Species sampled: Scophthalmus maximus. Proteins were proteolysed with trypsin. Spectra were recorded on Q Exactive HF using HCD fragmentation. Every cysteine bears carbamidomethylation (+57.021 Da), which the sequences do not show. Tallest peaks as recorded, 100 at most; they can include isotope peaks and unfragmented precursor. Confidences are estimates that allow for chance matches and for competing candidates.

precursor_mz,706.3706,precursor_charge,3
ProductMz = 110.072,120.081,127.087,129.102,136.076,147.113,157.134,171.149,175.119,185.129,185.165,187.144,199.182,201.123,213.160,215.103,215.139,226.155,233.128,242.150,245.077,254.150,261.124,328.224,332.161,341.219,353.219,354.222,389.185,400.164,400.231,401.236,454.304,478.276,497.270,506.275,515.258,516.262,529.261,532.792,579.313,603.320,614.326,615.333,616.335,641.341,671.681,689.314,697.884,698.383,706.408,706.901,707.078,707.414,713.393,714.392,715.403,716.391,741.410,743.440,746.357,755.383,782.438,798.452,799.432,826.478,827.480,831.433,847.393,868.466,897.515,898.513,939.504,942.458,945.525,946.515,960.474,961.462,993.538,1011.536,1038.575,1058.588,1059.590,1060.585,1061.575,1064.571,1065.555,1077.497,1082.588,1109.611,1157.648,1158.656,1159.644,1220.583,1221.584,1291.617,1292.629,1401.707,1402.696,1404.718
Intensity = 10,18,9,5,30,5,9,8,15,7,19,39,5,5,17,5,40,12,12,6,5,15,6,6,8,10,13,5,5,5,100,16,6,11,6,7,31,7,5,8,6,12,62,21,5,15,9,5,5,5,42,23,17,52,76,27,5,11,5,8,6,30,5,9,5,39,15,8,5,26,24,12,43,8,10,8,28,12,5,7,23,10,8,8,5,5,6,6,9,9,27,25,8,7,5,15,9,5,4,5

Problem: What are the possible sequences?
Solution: TLISGMIDEPYAIVVDPQR (prob. 99%)

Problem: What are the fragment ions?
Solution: [(136.076, "imm(Y)"), (157.134, "AI-28 internal"), (175.119, "y1"), (185.129, "AI internal"), (185.165, "IV-28 internal"), (187.144, "a2"), (201.123, "IS internal"), (213.160, "IV internal"), (215.103, "VD internal"), (215.139, "b2"), (233.128, "PY-28 internal"), (245.077, "DE internal"), (261.124, "PY internal"), (328.224, "b3"), (332.161, "PYA internal"), (389.185, "ISGM internal"), (400.231, "y3"), (401.236, "y3 iso1"), (515.258, "y4"), (516.262, "y4 iso1"), (579.313, "y10(2+)"), (603.320, "b6"), (614.326, "y5"), (615.333, "y5 iso1"), (616.335, "y5 iso2"), (698.383, "b7-18"), (713.393, "y6"), (714.392, "y6 iso1"), (716.391, "b7"), (826.478, "y7"), (827.480, "y7 iso1"), (831.433, "b8"), (897.515, "y8"), (898.513, "y8 iso1"), (942.458, "b9-18"), (960.474, "b9"), (1157.648, "y10"), (1158.656, "y10 iso1"), (1220.583, "b11"), (1221.584, "b11 iso1"), (1291.617, "b12"), (1292.629, "b12 iso1"), (1401.707, "y12"), (1404.718, "b13")]

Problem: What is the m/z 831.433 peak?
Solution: Peak m/z 831.433 -> b8: the first 8 residues (TLISGMID), charge 1+.

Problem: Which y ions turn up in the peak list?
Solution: y1, y3, y4, y5, y6, y7, y8, y10 and y12.

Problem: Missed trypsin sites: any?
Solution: There are none.